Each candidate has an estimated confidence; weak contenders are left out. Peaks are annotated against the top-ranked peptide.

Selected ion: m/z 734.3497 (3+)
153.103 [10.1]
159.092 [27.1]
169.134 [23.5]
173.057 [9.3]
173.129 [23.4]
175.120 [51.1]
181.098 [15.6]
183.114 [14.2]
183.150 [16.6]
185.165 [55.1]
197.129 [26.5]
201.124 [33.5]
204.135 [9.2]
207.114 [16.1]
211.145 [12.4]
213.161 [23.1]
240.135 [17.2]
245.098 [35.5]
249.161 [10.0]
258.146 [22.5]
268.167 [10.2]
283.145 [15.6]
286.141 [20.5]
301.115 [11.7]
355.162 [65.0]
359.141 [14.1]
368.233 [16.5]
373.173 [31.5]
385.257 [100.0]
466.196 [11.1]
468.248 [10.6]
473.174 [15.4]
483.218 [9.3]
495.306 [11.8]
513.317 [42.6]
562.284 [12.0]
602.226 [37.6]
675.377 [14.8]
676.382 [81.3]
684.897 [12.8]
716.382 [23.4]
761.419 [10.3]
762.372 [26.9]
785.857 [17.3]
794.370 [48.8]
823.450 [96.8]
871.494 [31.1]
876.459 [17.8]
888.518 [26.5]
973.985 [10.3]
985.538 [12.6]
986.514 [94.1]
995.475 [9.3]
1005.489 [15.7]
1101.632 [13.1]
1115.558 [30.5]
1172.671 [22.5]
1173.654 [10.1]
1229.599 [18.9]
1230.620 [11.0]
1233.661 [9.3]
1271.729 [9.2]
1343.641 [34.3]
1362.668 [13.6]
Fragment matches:
173.057 b(2)
173.129 IS-CO internal
175.120 y(1)
183.114 IS-H2O internal
183.150 PL-CO internal
201.124 IS internal
211.145 PL internal
245.098 PM(ox) internal
258.146 a(3)
286.141 b(3)
355.162 b(4)-H2O
359.141 PM(ox)N internal
368.233 y(3)-NH3
373.173 b(4)
385.257 y(3)
468.248 b(5)-H2O
495.306 y(4)-H2O
513.317 y(4)
602.226 PM(ox)NNE internal
676.382 y(5)
762.372 y(12)-CH4SO^2
785.857 y(12)-NH3^2
794.370 y(12)^2
823.450 y(6)
986.514 y(7)
1115.558 y(8)
1229.599 y(9)
1343.641 y(10)
Potential peptides:
* GDISIGAPM(ox)NNEYFYQPLR	near certain
Chemical formula: C98H145N25O31S; Cleavages seen: 13 of 18

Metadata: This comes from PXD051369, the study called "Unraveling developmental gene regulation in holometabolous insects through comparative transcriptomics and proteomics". organism=Bombyx mori. Sample conditions: material: whole animal; time: pupa, day 3 post-pupation; stage: pupa. Protein cleavage by trypsin. Fragmentation: HCD; instrument: Orbitrap Exploris 480.